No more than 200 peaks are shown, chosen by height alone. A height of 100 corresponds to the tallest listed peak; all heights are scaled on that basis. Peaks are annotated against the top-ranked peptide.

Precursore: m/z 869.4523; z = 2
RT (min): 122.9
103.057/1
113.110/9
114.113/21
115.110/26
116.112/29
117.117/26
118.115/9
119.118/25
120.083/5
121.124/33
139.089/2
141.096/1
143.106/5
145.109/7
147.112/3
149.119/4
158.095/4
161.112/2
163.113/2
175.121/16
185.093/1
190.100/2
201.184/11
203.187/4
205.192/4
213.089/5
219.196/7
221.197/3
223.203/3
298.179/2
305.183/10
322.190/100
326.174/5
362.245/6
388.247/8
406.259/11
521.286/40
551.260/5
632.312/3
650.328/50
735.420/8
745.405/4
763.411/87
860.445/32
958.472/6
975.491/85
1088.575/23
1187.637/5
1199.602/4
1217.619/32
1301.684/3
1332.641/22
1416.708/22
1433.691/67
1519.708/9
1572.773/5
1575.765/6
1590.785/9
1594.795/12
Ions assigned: 175.12 (y1) | 322.19 (y2) | 975.49 (y8) | 1088.58 (y9) | 1217.62 (y10) | 1332.64 (y11) | 406.26 (b1) | 521.29 (b2) | 650.33 (b3) | 763.41 (b4) | 1301.68 (b9) | 1416.71 (b10) | 158.10 (y1-NH3) | 958.47 (y8-NH3) | 1199.60 (y10-H2O) | 632.31 (b3-H2O) | 745.41 (b4-H2O) | 735.42 (a4) | 860.45 (precursor-H2O(2+)) | 113.11 (reporter) | 114.11 (reporter) | 115.11 (reporter) | 116.11 (reporter) | 117.12 (reporter) | 118.12 (reporter) | 119.12 (reporter)
Putative peptide: [+304.2054]-TDEIPQVVN[+0.9840]DFR
Confidence: less likely
Alternatives: [+304.2054]-TDEIPQ[+0.9840]VVNDFR - less likely
Localization is not certain.

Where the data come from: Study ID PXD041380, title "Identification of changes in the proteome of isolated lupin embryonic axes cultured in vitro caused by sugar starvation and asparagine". Organisms in this study: Lupinus albus and Lupinus mutabilis. Sample conditions: material: embryonic axes; time: 96 h in vitro culture; medium: Heller medium. Digestion of the proteins employed trypsin. Data were collected on Q Exactive.